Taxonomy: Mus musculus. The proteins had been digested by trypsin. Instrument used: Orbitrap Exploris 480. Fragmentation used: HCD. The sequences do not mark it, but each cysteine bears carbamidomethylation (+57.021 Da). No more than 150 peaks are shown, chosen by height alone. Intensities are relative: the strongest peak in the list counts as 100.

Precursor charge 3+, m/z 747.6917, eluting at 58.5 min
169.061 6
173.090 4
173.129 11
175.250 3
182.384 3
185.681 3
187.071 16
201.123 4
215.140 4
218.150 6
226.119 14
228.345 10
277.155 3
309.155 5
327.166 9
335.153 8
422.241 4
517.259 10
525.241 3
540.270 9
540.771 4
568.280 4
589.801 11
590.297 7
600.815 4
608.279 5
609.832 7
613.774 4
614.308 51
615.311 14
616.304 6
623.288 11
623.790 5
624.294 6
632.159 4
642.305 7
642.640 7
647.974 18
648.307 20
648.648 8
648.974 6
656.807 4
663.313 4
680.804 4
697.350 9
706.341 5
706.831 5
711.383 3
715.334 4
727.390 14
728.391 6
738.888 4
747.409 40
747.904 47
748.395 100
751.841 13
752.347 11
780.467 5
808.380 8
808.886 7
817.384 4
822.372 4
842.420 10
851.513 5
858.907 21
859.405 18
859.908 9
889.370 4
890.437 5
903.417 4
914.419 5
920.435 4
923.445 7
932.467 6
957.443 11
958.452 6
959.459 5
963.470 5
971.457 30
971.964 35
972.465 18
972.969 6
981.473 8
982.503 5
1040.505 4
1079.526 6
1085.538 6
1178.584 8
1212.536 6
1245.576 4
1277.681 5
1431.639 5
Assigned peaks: 517.259 -> y4, 614.308 -> y5 +P, 727.390 -> y6 +L, 842.420 -> y7 +D, 957.443 -> y8 +D, 1085.538 -> y9 +K, 1245.576 -> y10 +C, 623.288 -> y10^2, 680.804 -> y11^2 +D, 1431.639 -> y12 +A, 751.841 -> y13^2 +A, 808.380 -> y14^2 +I, 858.907 -> y15^2 +T, 971.457 -> y17^2 +PQ, 647.974 -> y17^3, 187.071 -> b2 +EG, 914.419 -> y16-NH3^2, 169.061 -> b2-H2O, 215.140 -> internal TI, 226.119 -> internal PQ, 309.155 -> internal PPN, 327.166 -> internal PQT, 422.241 -> internal LPPN, 615.311 -> y5+i, 623.790 -> y10^2+i, 624.294 -> y10^2+2i, 648.307 -> y17^3+i, 728.391 -> y6+i, 752.347 -> y13^2+i, 808.886 -> y14^2+i, 859.405 -> y15^2+i, 859.908 -> y15^2+2i, 958.452 -> y8+i, 959.459 -> y8+2i, 971.964 -> y17^2+i, 972.465 -> y17^2+2i, 972.969 -> y17^2+3i
Possible identities:
1) EGLPQTIAADCKDDLPPNMR, probability 99%
Chemical formula: C93H153N27O33S2
Calculated mass: 2240.0566 Da
Mass error: -1.5 ppm
Bond coverage: 14 of 19
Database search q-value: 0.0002
Neutral mass: 2240.053 Da
Stretches of unproven order: E1-G2, P4-Q5, P17-R20